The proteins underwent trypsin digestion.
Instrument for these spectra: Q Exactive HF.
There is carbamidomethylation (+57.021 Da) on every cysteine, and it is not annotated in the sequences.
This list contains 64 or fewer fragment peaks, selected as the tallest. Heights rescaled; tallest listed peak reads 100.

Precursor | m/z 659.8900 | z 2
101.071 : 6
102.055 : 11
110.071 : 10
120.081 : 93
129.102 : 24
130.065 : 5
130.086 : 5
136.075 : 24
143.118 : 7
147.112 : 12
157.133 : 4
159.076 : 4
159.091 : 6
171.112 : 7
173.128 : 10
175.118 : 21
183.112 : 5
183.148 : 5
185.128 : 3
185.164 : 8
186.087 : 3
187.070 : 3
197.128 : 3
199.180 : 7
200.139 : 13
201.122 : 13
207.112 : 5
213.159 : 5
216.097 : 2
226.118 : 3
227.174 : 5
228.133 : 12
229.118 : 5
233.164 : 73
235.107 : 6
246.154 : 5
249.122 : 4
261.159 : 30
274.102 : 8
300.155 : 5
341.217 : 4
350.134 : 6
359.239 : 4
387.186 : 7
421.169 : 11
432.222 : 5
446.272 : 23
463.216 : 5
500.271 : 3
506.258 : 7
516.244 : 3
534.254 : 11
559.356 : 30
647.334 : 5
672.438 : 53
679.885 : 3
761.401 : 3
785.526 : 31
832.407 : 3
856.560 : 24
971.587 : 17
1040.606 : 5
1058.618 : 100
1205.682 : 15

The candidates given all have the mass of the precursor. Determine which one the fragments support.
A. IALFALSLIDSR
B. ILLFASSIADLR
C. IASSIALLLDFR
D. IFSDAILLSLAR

(D)

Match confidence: 0.99
Fragment matches: 175.118 y1, 246.154 y2, 359.239 y3, 446.272 y4, 559.356 y5, 672.438 y6, 785.526 y7, 856.560 y8, 971.587 y9, 1058.618 y10, 1205.682 y11, 261.159 b2, 463.216 b4, 534.254 b5, 647.334 b6, 1040.606 y10-H2O, 516.244 b5-H2O, 233.164 a2, 506.258 a5, 157.133 internal AI-CO, 159.076 internal DA-CO, 173.128 internal LS-CO, 183.112 internal LS-H2O, 185.128 internal AI, 187.070 internal DA, 199.180 internal IL-CO, 201.122 internal LS, 207.112 internal FS-CO, 227.174 internal IL, 235.107 internal FS, 274.102 internal SDA, 300.155 internal DAI, 350.134 internal FSD, 387.186 internal SDAI, 421.169 internal FSDA, 120.081 immonium F